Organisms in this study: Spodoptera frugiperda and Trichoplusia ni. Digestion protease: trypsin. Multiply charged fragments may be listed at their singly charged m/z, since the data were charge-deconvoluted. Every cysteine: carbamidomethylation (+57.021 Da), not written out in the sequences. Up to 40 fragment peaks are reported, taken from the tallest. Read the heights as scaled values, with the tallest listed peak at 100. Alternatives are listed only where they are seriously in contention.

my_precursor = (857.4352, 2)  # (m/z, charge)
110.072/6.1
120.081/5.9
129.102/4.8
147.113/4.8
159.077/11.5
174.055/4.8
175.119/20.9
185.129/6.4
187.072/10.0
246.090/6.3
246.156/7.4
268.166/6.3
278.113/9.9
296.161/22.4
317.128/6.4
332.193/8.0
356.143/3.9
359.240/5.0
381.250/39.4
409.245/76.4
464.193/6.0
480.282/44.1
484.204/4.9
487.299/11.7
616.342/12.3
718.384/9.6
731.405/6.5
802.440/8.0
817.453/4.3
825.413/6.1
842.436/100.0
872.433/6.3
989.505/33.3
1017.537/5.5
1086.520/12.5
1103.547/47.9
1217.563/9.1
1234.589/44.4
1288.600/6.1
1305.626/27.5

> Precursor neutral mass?
Mass (neutral) 1712.856 Da, computed as (m/z − 1.00728) × 2.

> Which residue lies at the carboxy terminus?
Arginine (R)

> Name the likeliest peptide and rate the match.
(-17.03)-QALLAMNFPEEQLAR
ID confidence: 0.99
Next best: none

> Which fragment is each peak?
120.081 → immonium F
175.119 → y1
185.129 → internal AL
246.090 → internal MN
246.156 → y2
268.166 → a3
296.161 → b3
317.128 → internal AMN
356.143 → internal PEE
359.240 → y3
381.250 → a4
409.245 → b4
464.193 → internal AMNF
480.282 → b5
484.204 → internal PEEQ
487.299 → y4
616.342 → y5
825.413 → y7-NH3
842.436 → y7
872.433 → b8
989.505 → y8
1086.520 → y9-NH3
1103.547 → y9
1217.563 → y10-NH3
1234.589 → y10
1288.600 → y11-NH3
1305.626 → y11

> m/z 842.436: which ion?
Peak m/z 842.436 -> y7: the last 7 residues (PEEQLAR), charge 1+.

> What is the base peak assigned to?
That's y7 at m/z 842.436, in other words the last 7 residues (PEEQLAR), charge 1+.